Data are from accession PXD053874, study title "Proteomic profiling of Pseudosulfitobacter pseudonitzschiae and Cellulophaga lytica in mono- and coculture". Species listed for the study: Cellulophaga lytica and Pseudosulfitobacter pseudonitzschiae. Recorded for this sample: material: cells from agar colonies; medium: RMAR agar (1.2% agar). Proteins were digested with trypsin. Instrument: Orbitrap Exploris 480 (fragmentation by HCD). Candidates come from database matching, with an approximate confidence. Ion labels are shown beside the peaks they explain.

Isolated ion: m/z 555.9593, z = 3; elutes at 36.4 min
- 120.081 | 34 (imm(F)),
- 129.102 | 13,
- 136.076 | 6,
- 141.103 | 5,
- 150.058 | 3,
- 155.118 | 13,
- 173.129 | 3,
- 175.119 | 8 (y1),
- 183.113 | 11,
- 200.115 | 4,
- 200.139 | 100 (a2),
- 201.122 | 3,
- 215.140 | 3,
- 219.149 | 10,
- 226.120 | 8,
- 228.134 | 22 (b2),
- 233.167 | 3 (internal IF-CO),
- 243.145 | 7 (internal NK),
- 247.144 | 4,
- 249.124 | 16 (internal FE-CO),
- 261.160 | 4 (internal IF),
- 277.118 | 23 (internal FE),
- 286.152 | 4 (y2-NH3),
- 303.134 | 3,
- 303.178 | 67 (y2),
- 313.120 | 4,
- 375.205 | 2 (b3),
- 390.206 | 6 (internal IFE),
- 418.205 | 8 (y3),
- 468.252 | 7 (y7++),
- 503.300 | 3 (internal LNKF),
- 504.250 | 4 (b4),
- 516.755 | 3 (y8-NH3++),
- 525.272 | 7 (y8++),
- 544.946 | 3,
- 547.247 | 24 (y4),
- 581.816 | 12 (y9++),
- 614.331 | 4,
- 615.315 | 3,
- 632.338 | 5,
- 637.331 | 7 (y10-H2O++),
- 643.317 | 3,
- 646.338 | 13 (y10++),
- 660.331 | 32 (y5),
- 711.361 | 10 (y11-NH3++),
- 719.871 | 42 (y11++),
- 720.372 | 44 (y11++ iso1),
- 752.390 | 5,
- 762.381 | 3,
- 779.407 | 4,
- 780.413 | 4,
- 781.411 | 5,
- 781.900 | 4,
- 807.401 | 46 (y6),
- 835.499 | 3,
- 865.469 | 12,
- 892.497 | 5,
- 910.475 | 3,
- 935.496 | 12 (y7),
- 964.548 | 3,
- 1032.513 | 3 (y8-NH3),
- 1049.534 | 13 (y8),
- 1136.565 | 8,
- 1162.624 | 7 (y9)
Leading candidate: NIFELNKFIEDQR (confidence 0.99)
Precursor mass error: +2.3 ppm
Explained intensity: 78%
Source protein: Permease YjgP/YjgQ family protein (Celly_0396, F0RIA5)
Protein positions: 230-242